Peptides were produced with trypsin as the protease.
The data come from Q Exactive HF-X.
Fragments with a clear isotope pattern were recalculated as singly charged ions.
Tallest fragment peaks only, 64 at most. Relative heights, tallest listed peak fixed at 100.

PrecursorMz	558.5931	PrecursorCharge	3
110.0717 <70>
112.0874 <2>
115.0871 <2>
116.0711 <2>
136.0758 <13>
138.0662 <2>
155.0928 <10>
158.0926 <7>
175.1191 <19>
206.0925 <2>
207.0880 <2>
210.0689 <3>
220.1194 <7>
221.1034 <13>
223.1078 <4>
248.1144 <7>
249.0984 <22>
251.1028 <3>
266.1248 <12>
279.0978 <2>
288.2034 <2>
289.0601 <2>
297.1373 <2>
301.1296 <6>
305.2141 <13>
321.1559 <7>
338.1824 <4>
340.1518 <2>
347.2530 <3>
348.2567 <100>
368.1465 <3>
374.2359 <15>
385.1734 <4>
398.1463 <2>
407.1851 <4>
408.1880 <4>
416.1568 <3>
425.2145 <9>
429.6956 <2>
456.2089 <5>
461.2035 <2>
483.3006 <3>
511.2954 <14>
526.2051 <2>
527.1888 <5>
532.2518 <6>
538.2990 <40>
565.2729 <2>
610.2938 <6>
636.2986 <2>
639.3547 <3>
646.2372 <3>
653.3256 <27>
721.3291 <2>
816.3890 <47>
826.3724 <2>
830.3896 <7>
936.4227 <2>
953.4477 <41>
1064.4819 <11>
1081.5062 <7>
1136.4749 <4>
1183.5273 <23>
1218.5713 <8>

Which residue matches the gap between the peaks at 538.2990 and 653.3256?
Subtraction gives 115.0266, which matches the residue mass of aspartate (D) (115.0269).

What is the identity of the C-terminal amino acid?
The residue is arginine (R).

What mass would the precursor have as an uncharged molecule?
With 1.00728 as the proton mass, (m/z − 1.00728) × 3 = 1672.757 Da.

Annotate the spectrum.
110.0717 = immonium H, 112.0874 = immonium R-NH3, 136.0758 = immonium Y, 158.0926 = y1-NH3, 175.1191 = y1, 223.1078 = int(SY-CO), 251.1028 = int(SY), 266.1248 = int(HQ), 279.0978 = int(YD), 297.1373 = b2^2+, 301.1296 = int(HY), 305.2141 = intact tag, 321.1559 = y2-NH3, 338.1824 = y2, 408.1880 = y3-NH3, 416.1568 = int(HYD), 425.2145 = y3, 429.6956 = b4^2+, 456.2089 = b1, 532.2518 = y8-H2O^2+, 538.2990 = y4, 565.2729 = a2, 636.2986 = y5-NH3, 653.3256 = y5, 721.3291 = b3, 816.3890 = y6, 936.4227 = y7-NH3, 953.4477 = y7, 1064.4819 = y8-NH3, 1081.5062 = y8, 1136.4749 = b6, 1218.5713 = y9

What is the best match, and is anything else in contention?
(+304.21)-C(+47.98)HQHYDLSYR
Posterior probability: 0.90

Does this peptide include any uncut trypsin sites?
Missed cleavages: none.

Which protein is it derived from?
Myomesin-1 (MYOM1, P52179), residues 9 to 18.

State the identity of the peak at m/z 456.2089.
m/z 456.2089 is assigned as b1, that is, the first residue (C), charge 1+.

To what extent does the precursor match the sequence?
Referenced to the computed m/z of 558.5936, the error is -0.8 ppm.